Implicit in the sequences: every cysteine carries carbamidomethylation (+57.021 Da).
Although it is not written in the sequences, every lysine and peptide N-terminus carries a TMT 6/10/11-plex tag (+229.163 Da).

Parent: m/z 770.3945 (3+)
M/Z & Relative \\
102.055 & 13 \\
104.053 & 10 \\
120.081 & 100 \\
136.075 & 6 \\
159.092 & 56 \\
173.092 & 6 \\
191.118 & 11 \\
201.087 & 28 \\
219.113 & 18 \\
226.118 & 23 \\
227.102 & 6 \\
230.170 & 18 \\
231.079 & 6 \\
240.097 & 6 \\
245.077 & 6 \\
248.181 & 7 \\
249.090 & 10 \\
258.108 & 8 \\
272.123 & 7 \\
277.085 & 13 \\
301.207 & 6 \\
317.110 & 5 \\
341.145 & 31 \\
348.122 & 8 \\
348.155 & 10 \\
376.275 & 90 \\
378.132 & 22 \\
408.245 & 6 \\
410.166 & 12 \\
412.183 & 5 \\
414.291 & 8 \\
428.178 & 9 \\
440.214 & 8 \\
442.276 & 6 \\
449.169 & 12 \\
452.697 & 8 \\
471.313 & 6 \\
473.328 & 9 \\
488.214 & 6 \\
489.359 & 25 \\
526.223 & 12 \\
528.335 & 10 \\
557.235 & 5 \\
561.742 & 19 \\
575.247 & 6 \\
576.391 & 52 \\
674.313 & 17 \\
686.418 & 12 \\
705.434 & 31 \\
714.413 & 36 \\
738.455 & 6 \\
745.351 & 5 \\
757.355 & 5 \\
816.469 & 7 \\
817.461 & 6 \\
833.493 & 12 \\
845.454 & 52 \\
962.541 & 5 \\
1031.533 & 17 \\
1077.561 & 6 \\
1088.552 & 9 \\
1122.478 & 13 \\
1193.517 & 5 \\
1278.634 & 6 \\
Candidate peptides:
* AIGGWMWGGSDEQESIK - 0.99
Chemical formula: C97[13C]8H159N23[15N]2O31S | Calculated mass: 2308.1564 Da | Error: +2.3 ppm | Explained intensity: 52% | Bonds covered: 15 of 16 | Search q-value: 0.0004 | Measured neutral mass: 2308.162 Da | Specificity: one end was not made by the enzyme | Order not shown by the fragments: G9-S10
Ion assignments: 376.275 = y1 | 159.092 = imm W | 845.454 = b6 | 576.391 = y3 | 714.413 = b5 | 705.434 = y4 | 489.359 = y2 | 230.170 = whole tag | 1031.533 = b7 | 102.055 = imm E | 833.493 = y5 | 686.418 = a5 | 104.053 = imm M | 528.335 = b4 | 1088.552 = b8 | 414.291 = b2 | 258.108 = int EQ | 816.469 = y5-NH3 | 240.097 = int EQ-H2O | 245.077 = int DE | 471.313 = b3 | 301.207 = b1 | 1278.634 = y10 | 408.245 = y5-H2O 2+ | 1077.561 = y7 | 817.461 = a6 | 962.541 = y6 | 317.110 = int GGSD

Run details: Sample species: Oceanidesulfovibrio marinus. Sample conditions: run type: fraction series; strain: CS1; material: cells. Proteins were proteolysed with trypsin. How were the spectra acquired? On Q Exactive Plus, using HCD.